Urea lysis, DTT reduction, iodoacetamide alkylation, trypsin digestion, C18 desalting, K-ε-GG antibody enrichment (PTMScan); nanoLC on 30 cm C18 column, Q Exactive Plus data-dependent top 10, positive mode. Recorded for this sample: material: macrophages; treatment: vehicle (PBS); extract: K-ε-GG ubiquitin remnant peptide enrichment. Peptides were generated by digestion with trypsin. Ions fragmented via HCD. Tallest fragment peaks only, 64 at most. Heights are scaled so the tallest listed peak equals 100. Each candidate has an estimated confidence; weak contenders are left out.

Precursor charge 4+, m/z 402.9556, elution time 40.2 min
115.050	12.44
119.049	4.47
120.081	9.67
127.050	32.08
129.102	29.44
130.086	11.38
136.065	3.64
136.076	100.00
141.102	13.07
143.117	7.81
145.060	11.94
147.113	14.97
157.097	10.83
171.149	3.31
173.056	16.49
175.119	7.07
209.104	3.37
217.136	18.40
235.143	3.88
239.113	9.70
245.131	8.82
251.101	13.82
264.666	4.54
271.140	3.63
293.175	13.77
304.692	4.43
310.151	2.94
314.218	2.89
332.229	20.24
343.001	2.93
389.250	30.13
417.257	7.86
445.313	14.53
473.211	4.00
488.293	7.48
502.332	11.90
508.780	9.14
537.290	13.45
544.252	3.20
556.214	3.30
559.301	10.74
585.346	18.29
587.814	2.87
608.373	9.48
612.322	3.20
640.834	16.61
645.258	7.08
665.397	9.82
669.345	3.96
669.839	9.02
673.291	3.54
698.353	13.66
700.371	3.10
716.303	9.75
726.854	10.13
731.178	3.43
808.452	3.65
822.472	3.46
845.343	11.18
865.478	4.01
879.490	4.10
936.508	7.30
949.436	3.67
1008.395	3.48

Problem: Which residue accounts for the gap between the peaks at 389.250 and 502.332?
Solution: The separation is 113.082, consistent with leucine or isoleucine (L/I) at residue mass 113.084.

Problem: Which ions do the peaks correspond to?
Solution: 147.11 y1 +K; 389.25 y2 +K(+114.04); 502.33 y3 +L; 665.40 y4 +Y; 865.48 y6 +AE; 936.51 y7 +A; 537.29 y8++ +H; 587.81 y9++ +T; 669.35 y10++ +Y; 726.85 y11++ +D; 157.10 b2 +VG; 673.29 b6; 130.09 y1-NH3; 129.10 a2; 310.15 int(THA); 473.21 int(YTHA); 136.08 imm(Y)

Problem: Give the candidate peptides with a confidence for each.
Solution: VGDYTHAAEYLK(+114.04)K
Match confidence: 99%

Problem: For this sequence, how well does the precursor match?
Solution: Calculation gives m/z 402.9559, hence an error of -0.7 ppm.

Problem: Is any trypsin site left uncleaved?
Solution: No.